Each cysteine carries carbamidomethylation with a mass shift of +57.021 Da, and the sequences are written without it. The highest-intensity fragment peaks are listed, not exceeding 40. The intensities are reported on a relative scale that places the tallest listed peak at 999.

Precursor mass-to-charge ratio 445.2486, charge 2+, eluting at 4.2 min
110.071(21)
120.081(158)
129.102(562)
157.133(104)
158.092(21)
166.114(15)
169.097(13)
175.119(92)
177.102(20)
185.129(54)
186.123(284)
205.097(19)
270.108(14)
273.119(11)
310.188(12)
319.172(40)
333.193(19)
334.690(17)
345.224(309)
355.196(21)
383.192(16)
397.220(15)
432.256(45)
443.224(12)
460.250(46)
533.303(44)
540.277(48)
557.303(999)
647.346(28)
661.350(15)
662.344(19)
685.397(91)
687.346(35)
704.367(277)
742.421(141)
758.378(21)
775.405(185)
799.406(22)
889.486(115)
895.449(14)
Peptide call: FGKPDGLR
Certainty: secure
Modifications: none | Error: +1.0 ppm | Explained intensity: 61% | Bond coverage: 6 of 7 | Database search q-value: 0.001 | Measured neutral mass: 888.483 Da | Order taken from the database: G6-L7
What each peak is:
110.071(21) ?
120.081(158) imm F
129.102(562) ?
157.133(104) ?
158.092(21) y1-NH3
166.114(15) ?
169.097(13) ?
175.119(92) y1
177.102(20) a2
185.129(54) ?
186.123(284) GK internal
205.097(19) b2
270.108(14) PDG internal
273.119(11) ?
310.188(12) ?
319.172(40) ?
333.193(19) b3
334.690(17) y6-NH3++
345.224(309) y3
355.196(21) ?
383.192(16) PDGL internal
397.220(15) ?
432.256(45) ?
443.224(12) y4-NH3
460.250(46) y4
533.303(44) ?
540.277(48) y5-NH3
557.303(999) y5
647.346(28) ?
661.350(15) ?
662.344(19) ?
685.397(91) y6
687.346(35) ?
704.367(277) ?
742.421(141) y7
758.378(21) ?
775.405(185) ?
799.406(22) ?
889.486(115) p
895.449(14) ?

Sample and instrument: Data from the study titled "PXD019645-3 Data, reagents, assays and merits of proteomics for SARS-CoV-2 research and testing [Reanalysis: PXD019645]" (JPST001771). Peptides were generated by digestion with trypsin. The measurements were made on Orbitrap Fusion Lumos.